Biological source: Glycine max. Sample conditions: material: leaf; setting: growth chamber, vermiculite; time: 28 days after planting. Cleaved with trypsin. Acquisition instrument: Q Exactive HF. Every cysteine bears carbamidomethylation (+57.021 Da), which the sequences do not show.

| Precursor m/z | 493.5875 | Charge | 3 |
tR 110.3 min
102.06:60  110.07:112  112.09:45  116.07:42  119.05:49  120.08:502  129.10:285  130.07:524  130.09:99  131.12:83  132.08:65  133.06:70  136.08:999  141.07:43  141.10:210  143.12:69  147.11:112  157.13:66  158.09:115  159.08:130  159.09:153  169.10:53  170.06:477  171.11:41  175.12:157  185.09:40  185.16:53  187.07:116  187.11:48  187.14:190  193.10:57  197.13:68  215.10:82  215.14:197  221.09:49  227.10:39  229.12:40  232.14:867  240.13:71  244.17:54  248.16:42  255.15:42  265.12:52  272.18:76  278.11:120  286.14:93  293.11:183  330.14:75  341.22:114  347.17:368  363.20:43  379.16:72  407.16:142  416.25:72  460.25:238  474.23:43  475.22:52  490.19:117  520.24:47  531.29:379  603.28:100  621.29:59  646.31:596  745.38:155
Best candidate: GGYEITIVDALDGR - secure, 99%
Modified residues: none | Elemental formula: C64H103N17O23 | Calculated mass: 1477.7413 Da | Mass error: -0.4 ppm | Protein: Cytochrome f (petA, P49161) | Protein positions: 223-236 | Species: Glycine max | Neutral mass: 1477.741 Da | Stretches of unproven order: G1-Y3
Fragment assignments: 175.12 y1; 232.14 y2; 347.17 y3; 460.25 y4; 531.29 y5; 646.31 y6; 745.38 y7; 278.11 b3; 407.16 b4; 520.24 b5; 621.29 b6; 158.09 y1-17; 330.14 y3-17; 603.28 b6-18; 379.16 a4; 159.08 int. DA-28; 187.07 int. DA; 187.11 int. VD-28; 187.14 int. IT-28; 193.10 int. GY-28; 197.13 int. IT-18; 215.10 int. VD; 215.14 int. IT; 221.09 int. GY; 229.12 int. LD; 265.12 int. YE-28; 286.14 int. VDA; 293.11 int. YE; 102.06 imm E; 112.09 imm R-17; 136.08 imm Y